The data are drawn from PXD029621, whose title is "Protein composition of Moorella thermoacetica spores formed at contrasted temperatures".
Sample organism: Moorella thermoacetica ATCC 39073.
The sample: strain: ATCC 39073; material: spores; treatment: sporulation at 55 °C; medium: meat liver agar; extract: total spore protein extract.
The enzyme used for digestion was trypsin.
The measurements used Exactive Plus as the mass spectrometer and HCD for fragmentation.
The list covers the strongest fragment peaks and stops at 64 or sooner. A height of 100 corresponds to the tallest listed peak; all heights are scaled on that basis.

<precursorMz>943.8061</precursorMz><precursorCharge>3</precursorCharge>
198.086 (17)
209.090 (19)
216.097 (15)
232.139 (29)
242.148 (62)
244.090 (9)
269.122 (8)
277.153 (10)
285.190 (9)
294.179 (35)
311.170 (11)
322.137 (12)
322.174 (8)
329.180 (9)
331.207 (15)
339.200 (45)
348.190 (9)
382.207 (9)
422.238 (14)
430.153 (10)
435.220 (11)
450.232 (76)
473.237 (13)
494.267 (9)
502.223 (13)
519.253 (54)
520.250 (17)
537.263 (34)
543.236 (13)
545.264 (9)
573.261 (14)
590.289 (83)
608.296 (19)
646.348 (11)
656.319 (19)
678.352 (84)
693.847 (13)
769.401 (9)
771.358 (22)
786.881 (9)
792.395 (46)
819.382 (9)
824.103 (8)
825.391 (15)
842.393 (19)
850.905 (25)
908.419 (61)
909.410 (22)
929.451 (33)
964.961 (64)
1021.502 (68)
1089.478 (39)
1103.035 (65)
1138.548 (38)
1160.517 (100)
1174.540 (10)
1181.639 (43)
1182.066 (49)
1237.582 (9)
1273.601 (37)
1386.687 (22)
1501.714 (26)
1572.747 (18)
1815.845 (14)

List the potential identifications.
QPIQSAYLIDQADLIAC[Carbamidomethyl]HNPSYVGR
Conf.: almost certain

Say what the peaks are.
- 232.139: y2+
- 331.207: y3+
- 494.267: y4+
- 678.352: y6+
- 792.395: y7+
- 929.451: y8+
- 1089.478: y9+
- 1160.517: y10+
- 1273.601: y11+
- 1386.687: y12+
- 693.847: y12++
- 1501.714: y13+
- 1572.747: y14+
- 786.881: y14++
- 850.905: y15++
- 1815.845: y16+
- 908.419: y16++
- 964.961: y17++
- 1021.502: y18++
- 1103.035: y19++
- 1138.548: y20++
- 1182.066: y21++
- 339.200: b3+
- 842.393: y15-NH3++
- 1237.582: y22-NH3++
- 209.090: b2-NH3+
- 322.174: b3-NH3+
- 450.232: b4-NH3+
- 537.263: b5-NH3+
- 608.296: b6-NH3+
- 771.358: b7-NH3+
- 198.086: QS-H2O internal
- 216.097: QS internal
- 242.148: IQ internal
- 244.090: DQ internal
- 277.153: YL internal
- 311.170: IQS-H2O internal
- 322.137: SAY internal
- 329.180: IQS internal
- 348.190: AYL internal
- 430.153: DQAD internal
- 435.220: SAYL internal

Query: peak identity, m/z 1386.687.
The peak at m/z 1386.687 is y12+: the last 12 residues (LIACHNPSYVGR), charge 1+.

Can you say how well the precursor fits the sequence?
+1.7 ppm, based on a calculated m/z of 943.8045.

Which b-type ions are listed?
b3.

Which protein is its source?
Pyruvate:ferredoxin oxidoreductase (Moth_0064, Q2RMD6), residues 470 to 494 (other genes whose proteins hold it: 1).